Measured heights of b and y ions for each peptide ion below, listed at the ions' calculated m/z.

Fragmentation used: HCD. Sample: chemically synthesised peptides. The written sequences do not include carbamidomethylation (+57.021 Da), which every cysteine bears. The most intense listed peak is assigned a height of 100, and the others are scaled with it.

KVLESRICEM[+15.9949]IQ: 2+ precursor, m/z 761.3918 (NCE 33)
147.076, int 100 <y1>
228.171, int 16 <b2>
260.160, int 26 <y2>
341.255, int 4 <b3>
407.196, int 47 <y3>
470.297, int 5 <b4>
558.298, int 24 <b9(2+)>
631.815, int 61 <b10(2+)>
688.357, int 15 <b11(2+)>
713.430, int 8 <b6>
826.515, int 7 <b7>
1052.486, int 11 <y8>
1115.588, int 15 <b9>
1181.529, int 11 <y9>
1262.623, int 5 <b10>
1294.613, int 22 <y10>
1393.681, int 7 <y11>

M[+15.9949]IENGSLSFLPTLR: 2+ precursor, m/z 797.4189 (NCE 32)
175.119, int 16 <y1>
261.127, int 45 <b2>
288.203, int 5 <y2>
389.251, int 5 <y3>
390.169, int 34 <b3>
486.303, int 100 <y4>
504.212, int 5 <b4>
561.234, int 6 <b5>
599.388, int 28 <y5>
648.266, int 3 <b6>
746.456, int 25 <y6>
833.488, int 60 <y7>
946.572, int 30 <y8>
1033.604, int 21 <y9>
1090.625, int 41 <y10>
1204.668, int 48 <y11>
1333.711, int 48 <y12>
1446.795, int 3 <y13>

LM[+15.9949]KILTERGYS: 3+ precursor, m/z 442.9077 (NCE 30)
106.050, int 34 <y1>
261.127, int 13 <b2>
308.199, int 4 <b5(2+)>
389.222, int 28 <b3>
482.236, int 14 <y4>
501.294, int 7 <b8(2+)>
502.306, int 22 <b4>
529.805, int 9 <b9(2+)>
533.798, int 15 <y9(2+)>
607.316, int 53 <y10(2+)>
611.278, int 45 <y5>
712.326, int 100 <y6>
825.410, int 50 <y7>
938.494, int 35 <y8>

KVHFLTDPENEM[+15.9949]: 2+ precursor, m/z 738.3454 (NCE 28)
166.053, int 57 <y1>
228.171, int 7 <b2>
295.096, int 23 <y2>
365.230, int 22 <b3>
409.139, int 26 <y3>
421.232, int 2 <b7(2+)>
469.758, int 2 <b8(2+)>
512.298, int 19 <b4>
534.280, int 8 <b9(2+)>
591.301, int 18 <b10(2+)>
625.382, int 31 <b5>
635.234, int 83 <y5>
655.822, int 34 <b11(2+)>
726.430, int 21 <b6>
750.261, int 13 <y6>
841.457, int 100 <b7>
851.309, int 7 <y7>
938.509, int 2 <b8>
964.393, int 6 <y8>
1067.552, int 32 <b9>
1111.461, int 3 <y9>
1181.595, int 24 <b10>
1248.520, int 6 <y10>
1310.638, int 20 <b11>

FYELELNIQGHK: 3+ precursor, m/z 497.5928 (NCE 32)
147.113, int 48 <y1>
284.172, int 25 <y2>
291.672, int 5 <y5(2+)>
311.139, int 48 <b2>
341.193, int 62 <y3>
405.235, int 22 <y7(2+)>
440.182, int 27 <b3>
469.252, int 65 <y4>
469.756, int 10 <y8(2+)>
526.298, int 38 <y9(2+)>
553.266, int 12 <b4>
582.336, int 90 <y5>
590.820, int 30 <y10(2+)>
672.351, int 12 <y11(2+)>
682.308, int 15 <b5>
696.379, int 100 <y6>
809.463, int 77 <y7>
938.505, int 62 <y8>
1051.589, int 30 <y9>

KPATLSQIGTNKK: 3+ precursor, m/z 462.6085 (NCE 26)
147.113, int 11 <y1>
226.155, int 3 <b2>
274.164, int 8 <y5(2+)>
275.208, int 3 <y2>
299.682, int 4 <b6(2+)>
330.706, int 13 <y6(2+)>
363.711, int 4 <b7(2+)>
389.251, int 5 <y3>
398.240, int 6 <b4>
438.251, int 4 <y8(2+)>
490.298, int 10 <y4>
494.793, int 4 <y9(2+)>
511.324, int 21 <b5>
545.317, int 8 <y10(2+)>
547.320, int 100 <y5>
580.835, int 11 <y11(2+)>
598.356, int 16 <b6>
620.356, int 11 <b12(2+)>
629.362, int 78 <y12(2+)>
660.404, int 37 <y6>
726.414, int 51 <b7>
788.462, int 4 <y7>
875.495, int 6 <y8>
1089.626, int 3 <y10>

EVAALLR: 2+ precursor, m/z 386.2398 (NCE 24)
175.119, int 11 <y1>
229.118, int 9 <b2>
236.666, int 2 <y4(2+)>
272.184, int 10 <y5(2+)>
288.203, int 30 <y2>
300.155, int 1 <b3>
401.287, int 64 <y3>
472.324, int 49 <y4>
543.361, int 100 <y5>
642.430, int 2 <y6>

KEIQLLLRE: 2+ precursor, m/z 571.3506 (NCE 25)
148.060, int 1 <y1>
258.145, int 15 <b2>
304.162, int 18 <y2>
371.229, int 30 <b3>
417.246, int 22 <y3>
442.782, int 5 <y7(2+)>
497.824, int 65 <b8(2+)>
499.287, int 8 <b4>
530.330, int 38 <y4>
612.372, int 17 <b5>
643.414, int 45 <y5>
725.456, int 11 <b6>
771.472, int 59 <y6>
838.540, int 9 <b7>
884.556, int 100 <y7>
1013.599, int 90 <y8>

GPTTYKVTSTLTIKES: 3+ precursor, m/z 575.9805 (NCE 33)
106.050, int 18 <y1>
155.081, int 49 <b2>
235.092, int 3 <y2>
256.129, int 19 <b3>
289.163, int 8 <y5(2+)>
345.705, int 4 <y6(2+)>
357.177, int 17 <b4>
363.187, int 100 <y3>
374.205, int 31 <b7(2+)>
396.229, int 3 <y7(2+)>
424.729, int 4 <b8(2+)>
476.271, int 45 <y4>
520.240, int 14 <b5>
575.311, int 21 <b11(2+)>
577.319, int 71 <y5>
603.851, int 6 <y11(2+)>
648.335, int 8 <b6>
685.382, int 10 <y12(2+)>
690.403, int 27 <y6>
735.906, int 7 <y13(2+)>
747.404, int 16 <b7>
786.430, int 13 <y14(2+)>
791.451, int 11 <y7>
834.956, int 5 <y15(2+)>
848.451, int 14 <b8>
878.483, int 11 <y8>
935.483, int 6 <b9>
979.531, int 14 <y9>
1036.531, int 14 <b10>
1078.599, int 10 <y10>

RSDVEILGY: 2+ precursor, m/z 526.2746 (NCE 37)
182.081, int 60 <y1>
239.103, int 40 <y2>
244.140, int 1 <b2>
352.187, int 3 <y3>
359.167, int 15 <b3>
458.236, int 10 <b4>
587.278, int 100 <b5>
700.362, int 60 <b6>
813.446, int 19 <b7>
870.468, int 14 <b8>

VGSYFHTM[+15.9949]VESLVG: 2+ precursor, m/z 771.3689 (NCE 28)
157.097, int 10 <b2>
175.108, int 62 <y2>
244.129, int 6 <b3>
288.192, int 4 <y3>
375.224, int 3 <y4>
407.193, int 3 <b4>
470.205, int 9 <b8(2+)>
519.739, int 21 <b9(2+)>
554.261, int 6 <b5>
584.261, int 43 <b10(2+)>
627.777, int 100 <b11(2+)>
684.319, int 18 <b12(2+)>
691.320, int 9 <b6>
733.853, int 3 <b13(2+)>
792.367, int 4 <b7>
939.403, int 26 <b8>
1038.471, int 25 <b9>
1167.514, int 29 <b10>
1254.546, int 57 <b11>
1367.630, int 50 <b12>